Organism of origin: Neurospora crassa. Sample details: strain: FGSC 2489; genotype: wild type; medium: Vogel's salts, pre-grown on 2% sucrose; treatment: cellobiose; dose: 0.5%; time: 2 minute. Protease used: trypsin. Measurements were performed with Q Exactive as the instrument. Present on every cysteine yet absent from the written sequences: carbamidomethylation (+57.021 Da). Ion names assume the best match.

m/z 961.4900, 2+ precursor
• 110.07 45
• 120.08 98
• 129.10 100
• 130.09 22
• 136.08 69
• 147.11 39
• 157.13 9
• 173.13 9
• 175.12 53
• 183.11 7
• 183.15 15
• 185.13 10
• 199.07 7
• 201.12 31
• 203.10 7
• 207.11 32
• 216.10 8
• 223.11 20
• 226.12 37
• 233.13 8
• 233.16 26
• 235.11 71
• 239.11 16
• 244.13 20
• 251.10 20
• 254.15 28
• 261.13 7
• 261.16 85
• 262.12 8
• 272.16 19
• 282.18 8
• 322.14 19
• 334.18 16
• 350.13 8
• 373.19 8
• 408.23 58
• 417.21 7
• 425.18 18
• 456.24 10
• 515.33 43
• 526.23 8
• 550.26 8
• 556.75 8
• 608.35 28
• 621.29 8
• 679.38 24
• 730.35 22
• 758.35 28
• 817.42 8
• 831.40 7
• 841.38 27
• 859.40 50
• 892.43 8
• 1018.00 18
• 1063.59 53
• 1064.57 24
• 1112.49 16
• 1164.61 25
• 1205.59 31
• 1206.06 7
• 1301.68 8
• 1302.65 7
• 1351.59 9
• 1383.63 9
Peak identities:
| m/z | ion |
|---|---|
| 147.11 | y1 |
| 261.16 | y2 |
| 408.23 | y3 |
| 608.35 | y5 |
| 679.38 | y6 |
| 1063.59 | y10 |
| 1164.61 | y11 |
| 1301.68 | y12 |
| 235.11 | b2 |
| 334.18 | b3 |
| 550.26 | b5 |
| 621.29 | b6 |
| 758.35 | b7 |
| 859.40 | b8 |
| 831.40 | b16(2+) |
| 129.10 | y1-18 |
| 130.09 | y1-17 |
| 244.13 | y2-17 |
| 417.21 | b4-18 |
| 841.38 | b8-18 |
| 1112.49 | b11-18 |
| 556.75 | b11-18(2+) |
| 1383.63 | b14-18 |
| 207.11 | a2 |
| 730.35 | a7 |
| 157.13 | int. IA-28 |
| 173.13 | int. VT-28 |
| 183.11 | int. VT-18 |
| 185.13 | int. IA |
| 201.12 | int. VT |
| 239.11 | int. HT |
| 254.15 | int. AVT-18 |
| 262.12 | int. FN |
| 272.16 | int. AVT |
| 425.18 | int. TDAH |
| 456.24 | int. PSSIA |
| 110.07 | imm H |
| 120.08 | imm F |
| 136.08 | imm Y |
What it could be: {"YAVTDAHTPSSIASIFNK": 0.99}
Modifications: none
Share of listed intensity explained: 73%
Bond coverage: 11 of 17
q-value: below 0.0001
Protein's organism: Neurospora crassa
Observed mass: 1920.965 Da